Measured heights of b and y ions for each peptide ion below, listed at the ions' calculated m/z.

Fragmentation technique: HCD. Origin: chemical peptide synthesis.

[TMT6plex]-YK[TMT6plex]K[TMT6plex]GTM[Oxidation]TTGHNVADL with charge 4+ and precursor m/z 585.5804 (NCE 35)
132.102;10(y1) 247.129;18(y2) 318.166;3(y3) 369.921;1(b3(3+)) 375.749;1(b2(2+)) 393.234;1(b1) 422.611;2(b5(3+)) 471.623;3(b6(3+))
505.305;2(b7(3+)) 538.988;15(b8(3+)) 557.995;72(b9(3+)) 603.681;100(b10(3+)) 641.696;57(b11(3+)) 674.719;4(b12(3+)) 698.398;1(b13(3+)) 736.740;4(b14(3+))
807.978;2(b8(2+)) 836.489;10(b9(2+))

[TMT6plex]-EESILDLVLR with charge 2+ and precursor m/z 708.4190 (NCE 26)
175.119;31(y1) 288.203;3(y2) 359.213;11(b1) 488.255;14(b2) 500.355;88(y4) 615.382;3(y5) 688.371;8(b4) 728.466;4(y6)
801.456;8(b5) 916.482;100(b6) 928.583;13(y8) 1029.567;12(b7) 1128.635;18(b8) 1241.719;18(b9)

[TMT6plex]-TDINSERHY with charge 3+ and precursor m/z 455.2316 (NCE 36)
182.081;10(y1) 319.140;9(y2) 331.218;9(b1) 446.245;100(b2) 475.241;7(y3) 523.277;8(b7(2+)) 559.329;17(b3) 604.284;7(y4)
673.372;5(b4) 691.316;22(y5) 805.359;14(y6) 889.446;6(b6)

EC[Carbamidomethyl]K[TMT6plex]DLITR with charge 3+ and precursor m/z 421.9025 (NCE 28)
175.119;19(y1) 195.129;3(y3(2+)) 251.671;2(y4(2+)) 276.167;48(y2) 290.081;4(b2) 324.173;1(b3(2+)) 381.686;4(b4(2+)) 389.251;100(y3)
438.228;3(b5(2+)) 487.813;71(y6(2+)) 502.335;24(y4) 567.829;15(y7(2+)) 617.362;29(y5) 762.365;3(b4)

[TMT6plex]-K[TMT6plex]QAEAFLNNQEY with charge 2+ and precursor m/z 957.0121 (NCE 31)
182.081;9(y1) 311.124;1(y2) 439.182;4(y3) 553.225;3(y4) 567.340;100(b6(2+)) 587.428;19(b1) 623.882;63(b7(2+)) 667.268;2(y5)
680.903;89(b8(2+)) 737.925;95(b9(2+)) 786.524;13(b3) 801.954;67(b10(2+)) 866.475;53(b11(2+)) 915.566;37(b4) 986.604;39(b5) 1133.672;52(b6)
1246.756;32(b7) 1360.799;26(b8) 1474.842;14(b9) 1602.900;1(b10)

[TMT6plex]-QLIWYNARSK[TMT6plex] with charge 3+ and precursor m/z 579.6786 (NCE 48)
345.727;2(y4(2+)) 358.229;100(b1) 376.276;26(y1) 402.748;2(y5(2+)) 463.308;33(y2) 471.313;81(b2) 484.280;2(y6(2+)) 577.319;2(y7(2+))
584.397;51(b3) 633.861;2(y8(2+)) 690.404;3(y9(2+)) 770.476;10(b4) 804.489;3(y5) 933.540;2(b5) 967.552;4(y6) 1153.632;5(y7)

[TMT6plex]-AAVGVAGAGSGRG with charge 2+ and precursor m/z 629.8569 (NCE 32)
301.207;87(b1) 372.244;100(b2) 471.313;92(b3) 528.334;42(b4) 561.274;28(y7) 592.341;69(b12(2+)) 627.403;69(b5) 632.311;47(y8)
698.440;41(b6) 731.379;11(y9) 755.461;21(b7) 788.401;96(y10) 826.498;26(b8) 883.520;12(b9) 887.469;52(y11) 958.506;57(y12)
970.552;9(b10)

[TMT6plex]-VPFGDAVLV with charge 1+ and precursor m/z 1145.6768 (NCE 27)
329.239;100(b1) 426.291;4(b2) 573.360;13(b3) 630.381;7(b4) 745.408;72(b5) 816.445;37(b6) 817.445;99(y8) 915.514;85(b7)
1028.598;61(b8)

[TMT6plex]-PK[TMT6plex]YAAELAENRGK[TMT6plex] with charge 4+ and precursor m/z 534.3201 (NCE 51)
295.203;7(y3(2+)) 342.744;20(b2(2+)) 352.224;33(y4(2+)) 376.276;78(y1) 424.276;27(b3(2+)) 433.297;100(y2) 452.264;5(y6(2+)) 459.794;59(b4(2+))
495.313;46(b5(2+)) 508.806;7(y7(2+)) 559.834;88(b6(2+)) 608.846;5(y9(2+)) 616.376;20(b7(2+)) 644.365;5(y10(2+)) 703.441;7(y4) 725.896;6(y11(2+))
832.484;5(y5) 903.521;8(y6) 904.525;4(y12(2+)) 1016.605;5(y7) 1118.661;3(b6) 1145.648;6(y8) 1216.685;7(y9) 1287.722;3(y10)

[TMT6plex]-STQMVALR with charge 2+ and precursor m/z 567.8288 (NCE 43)
175.119;100(y1) 288.203;8(y2) 317.202;14(b1) 359.240;9(y3) 418.250;13(b2) 458.309;6(y4) 546.308;66(b3) 589.349;6(y5)
677.349;54(b4) 717.408;5(y6) 776.417;24(b5) 818.455;6(y7) 847.455;15(b6)

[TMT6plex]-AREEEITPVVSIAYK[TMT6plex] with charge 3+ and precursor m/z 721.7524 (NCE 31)
301.207;3(b1) 376.276;39(y1) 422.722;8(b5(2+)) 479.264;3(b6(2+)) 529.788;28(b7(2+)) 539.339;65(y2) 553.345;5(y8(2+)) 578.314;13(b8(2+))
610.376;100(y3) 627.848;73(b9(2+)) 677.382;61(b10(2+)) 720.898;61(b11(2+)) 723.460;23(y4) 777.440;15(b12(2+)) 810.492;65(y5) 812.959;27(b13(2+))
844.436;6(b5) 894.491;6(b14(2+)) 909.561;29(y6) 957.520;6(b6) 1008.629;5(y7) 1058.568;28(b7) 1105.682;14(y8) 1254.689;14(b9)
1353.758;5(b10) 1440.790;3(b11)